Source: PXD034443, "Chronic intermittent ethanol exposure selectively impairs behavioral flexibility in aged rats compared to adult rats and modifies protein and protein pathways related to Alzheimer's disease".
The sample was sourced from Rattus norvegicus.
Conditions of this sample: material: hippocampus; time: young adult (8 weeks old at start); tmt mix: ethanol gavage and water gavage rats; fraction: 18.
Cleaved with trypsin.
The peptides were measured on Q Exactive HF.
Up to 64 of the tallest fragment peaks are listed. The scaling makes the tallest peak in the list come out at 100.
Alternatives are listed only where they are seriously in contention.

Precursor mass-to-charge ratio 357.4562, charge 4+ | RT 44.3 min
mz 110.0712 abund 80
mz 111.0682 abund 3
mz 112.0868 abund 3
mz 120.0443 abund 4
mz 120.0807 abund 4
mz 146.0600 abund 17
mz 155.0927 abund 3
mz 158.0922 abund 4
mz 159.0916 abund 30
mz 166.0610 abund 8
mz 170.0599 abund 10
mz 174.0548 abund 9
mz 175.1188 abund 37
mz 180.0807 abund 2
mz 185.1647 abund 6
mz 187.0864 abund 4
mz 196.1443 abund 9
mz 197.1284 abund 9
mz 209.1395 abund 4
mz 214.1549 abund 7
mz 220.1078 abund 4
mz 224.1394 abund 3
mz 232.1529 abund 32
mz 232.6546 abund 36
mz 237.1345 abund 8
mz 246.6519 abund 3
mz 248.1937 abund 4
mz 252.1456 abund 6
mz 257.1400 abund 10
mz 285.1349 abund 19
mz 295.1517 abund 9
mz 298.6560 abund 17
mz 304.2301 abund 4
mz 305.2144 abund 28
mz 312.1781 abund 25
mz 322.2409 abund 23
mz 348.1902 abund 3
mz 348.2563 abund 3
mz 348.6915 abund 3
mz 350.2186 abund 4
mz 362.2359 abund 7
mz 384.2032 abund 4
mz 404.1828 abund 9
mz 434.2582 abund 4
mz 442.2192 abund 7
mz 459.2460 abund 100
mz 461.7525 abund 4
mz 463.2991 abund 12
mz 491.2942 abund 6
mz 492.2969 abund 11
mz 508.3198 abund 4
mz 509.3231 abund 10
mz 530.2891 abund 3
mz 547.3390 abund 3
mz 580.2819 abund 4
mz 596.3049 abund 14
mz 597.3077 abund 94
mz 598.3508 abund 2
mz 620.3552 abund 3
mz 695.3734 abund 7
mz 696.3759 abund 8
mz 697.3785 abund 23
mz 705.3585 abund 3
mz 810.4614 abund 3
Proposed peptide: [+304.2071]-WQIVHFHR - 99%
Modifications: a TMTpro tag on the N-terminus | Mass error: +0.2 ppm | Cleavages seen: 6 of 7 | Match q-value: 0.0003 | Protein match: Calcium/calmodulin-dependent protein kinase type II subunit alpha (Camk2a, P11275) | Protein's organism: Rattus norvegicus | Precursor neutral mass: 1425.796 Da | Order not fixed by the main ion series: Q2-I3
What each peak is:
mz 110.0712 abund 80 (imm. H)
mz 111.0682 abund 3 (?)
mz 112.0868 abund 3 (imm. R-NH3)
mz 120.0443 abund 4 (?)
mz 120.0807 abund 4 (imm. F)
mz 146.0600 abund 17 (?)
mz 155.0927 abund 3 (?)
mz 158.0922 abund 4 (y1-NH3)
mz 159.0916 abund 30 (imm. W)
mz 166.0610 abund 8 (?)
mz 170.0599 abund 10 (?)
mz 174.0548 abund 9 (?)
mz 175.1188 abund 37 (y1)
mz 180.0807 abund 2 (?)
mz 185.1647 abund 6 (?)
mz 187.0864 abund 4 (?)
mz 196.1443 abund 9 (?)
mz 197.1284 abund 9 (?)
mz 209.1395 abund 4 (VH-CO internal)
mz 214.1549 abund 7 (?)
mz 220.1078 abund 4 (?)
mz 224.1394 abund 3 (?)
mz 232.1529 abund 32 (?)
mz 232.6546 abund 36 (?)
mz 237.1345 abund 8 (VH internal)
mz 246.6519 abund 3 (?)
mz 248.1937 abund 4 (?)
mz 252.1456 abund 6 (?)
mz 257.1400 abund 10 (HF-CO internal)
mz 285.1349 abund 19 (HF internal)
mz 295.1517 abund 9 (y2-NH3)
mz 298.6560 abund 17 (y4 2+)
mz 304.2301 abund 4 (?)
mz 305.2144 abund 28 (whole tag)
mz 312.1781 abund 25 (y2)
mz 322.2409 abund 23 (?)
mz 348.1902 abund 3 (y5 2+)
mz 348.2563 abund 3 (?)
mz 348.6915 abund 3 (?)
mz 350.2186 abund 4 (IVH internal)
mz 362.2359 abund 7 (?)
mz 384.2032 abund 4 (VHF internal)
mz 404.1828 abund 9 (?)
mz 434.2582 abund 4 (?)
mz 442.2192 abund 7 (y3-NH3)
mz 459.2460 abund 100 (y3)
mz 461.7525 abund 4 (?)
mz 463.2991 abund 12 (a1)
mz 491.2942 abund 6 (b1)
mz 492.2969 abund 11 (?)
mz 508.3198 abund 4 (?)
mz 509.3231 abund 10 (?)
mz 530.2891 abund 3 (?)
mz 547.3390 abund 3 (?)
mz 580.2819 abund 4 (?)
mz 596.3049 abund 14 (y4)
mz 597.3077 abund 94 (?)
mz 598.3508 abund 2 (?)
mz 620.3552 abund 3 (?)
mz 695.3734 abund 7 (y5)
mz 696.3759 abund 8 (?)
mz 697.3785 abund 23 (?)
mz 705.3585 abund 3 (?)
mz 810.4614 abund 3 (?)